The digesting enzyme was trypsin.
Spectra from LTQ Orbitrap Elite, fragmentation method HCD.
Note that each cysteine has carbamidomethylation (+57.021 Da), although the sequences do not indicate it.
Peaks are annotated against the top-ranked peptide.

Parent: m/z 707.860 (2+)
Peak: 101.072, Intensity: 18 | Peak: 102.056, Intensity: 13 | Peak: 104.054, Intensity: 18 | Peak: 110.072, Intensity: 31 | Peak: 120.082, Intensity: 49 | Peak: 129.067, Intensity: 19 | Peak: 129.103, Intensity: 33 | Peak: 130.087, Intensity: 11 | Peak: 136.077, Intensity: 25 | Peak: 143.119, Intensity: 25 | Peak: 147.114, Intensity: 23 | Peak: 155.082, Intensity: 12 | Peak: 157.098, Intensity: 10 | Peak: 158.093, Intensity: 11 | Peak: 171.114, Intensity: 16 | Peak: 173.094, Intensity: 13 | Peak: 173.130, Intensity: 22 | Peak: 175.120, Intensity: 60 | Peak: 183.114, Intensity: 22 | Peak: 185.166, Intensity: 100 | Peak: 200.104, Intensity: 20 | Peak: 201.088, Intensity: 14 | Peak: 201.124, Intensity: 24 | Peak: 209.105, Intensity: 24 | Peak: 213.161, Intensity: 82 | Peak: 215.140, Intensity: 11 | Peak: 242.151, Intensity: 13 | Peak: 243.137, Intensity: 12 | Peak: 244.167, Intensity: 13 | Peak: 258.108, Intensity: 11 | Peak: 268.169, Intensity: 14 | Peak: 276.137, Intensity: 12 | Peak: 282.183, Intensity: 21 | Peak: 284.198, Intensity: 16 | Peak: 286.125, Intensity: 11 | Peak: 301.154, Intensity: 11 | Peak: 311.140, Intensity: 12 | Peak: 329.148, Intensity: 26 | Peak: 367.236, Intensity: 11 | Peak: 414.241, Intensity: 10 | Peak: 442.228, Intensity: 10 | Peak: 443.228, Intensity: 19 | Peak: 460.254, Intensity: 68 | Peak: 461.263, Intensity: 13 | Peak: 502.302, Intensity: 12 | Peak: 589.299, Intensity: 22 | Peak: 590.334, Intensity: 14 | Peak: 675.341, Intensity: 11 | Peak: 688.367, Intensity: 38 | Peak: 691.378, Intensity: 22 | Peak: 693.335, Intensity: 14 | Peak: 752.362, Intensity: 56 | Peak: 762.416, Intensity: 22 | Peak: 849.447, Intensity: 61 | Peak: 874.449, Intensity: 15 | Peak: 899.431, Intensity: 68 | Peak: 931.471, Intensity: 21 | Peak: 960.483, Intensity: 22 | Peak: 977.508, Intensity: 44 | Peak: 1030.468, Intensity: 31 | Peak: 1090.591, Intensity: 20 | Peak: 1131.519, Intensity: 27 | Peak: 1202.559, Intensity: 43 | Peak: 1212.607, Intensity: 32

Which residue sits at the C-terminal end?
R = arginine.

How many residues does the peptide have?
It contains 12 residues.

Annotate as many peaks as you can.
* 175.120 = y1
* 460.254 = y4
* 589.299 = y5
* 752.362 = y6
* 899.431 = y7
* 1030.468 = y8
* 1131.519 = y9
* 1202.559 = y10
* 213.161 = b2
* 284.198 = b3
* 158.093 = y1-NH3
* 443.228 = y4-NH3
* 367.236 = b4-H2O
* 185.166 = a2
* 155.082 = int. AT-H2O
* 173.094 = int. AT
* 311.140 = int. FY
* 102.056 = imm E
* 104.054 = imm M
* 120.082 = imm F
* 136.077 = imm Y

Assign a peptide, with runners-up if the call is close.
{"VLATMFYEPSTR": 0.99}
Probably mixed in: GLSNNGWGELVDR (2+), giving b2 171.114, y4 502.302, y6 688.367, y7 874.449, y8 931.471